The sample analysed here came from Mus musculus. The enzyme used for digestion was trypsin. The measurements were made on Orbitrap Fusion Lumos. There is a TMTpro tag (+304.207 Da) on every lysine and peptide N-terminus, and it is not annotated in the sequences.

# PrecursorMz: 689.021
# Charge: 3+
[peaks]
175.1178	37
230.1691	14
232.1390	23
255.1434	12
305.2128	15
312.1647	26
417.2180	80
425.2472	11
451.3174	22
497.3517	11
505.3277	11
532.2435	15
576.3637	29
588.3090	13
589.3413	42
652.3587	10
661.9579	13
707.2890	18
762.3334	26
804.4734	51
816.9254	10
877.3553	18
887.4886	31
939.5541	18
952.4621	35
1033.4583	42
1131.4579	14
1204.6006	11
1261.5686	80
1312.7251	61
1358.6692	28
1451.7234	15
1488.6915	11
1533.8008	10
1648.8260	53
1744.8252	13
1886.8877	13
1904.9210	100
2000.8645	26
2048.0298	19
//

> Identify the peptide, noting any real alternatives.
1. SLALDIDRDTEDQNR: 99%

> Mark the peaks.
175.1178 y(1)+
305.2128 intact tag
417.2180 y(3)+
505.3277 b(2)+
532.2435 y(4)+
576.3637 b(3)+
652.3587 b(9)++
762.3334 y(6)+
804.4734 b(5)+
877.3553 y(7)+
1033.4583 y(8)+
1131.4579 y(9)-NH3+
1261.5686 y(10)+
1533.8008 b(11)+
1648.8260 b(12)+

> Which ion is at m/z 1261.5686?
The m/z 1261.5686 peak is y(10)+, meaning the last 10 residues (IDRDTEDQNR), charge 1+.

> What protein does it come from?
BET1-like protein (Bet1l, O35153), residues 37 to 51 (other genes whose proteins hold it: 1).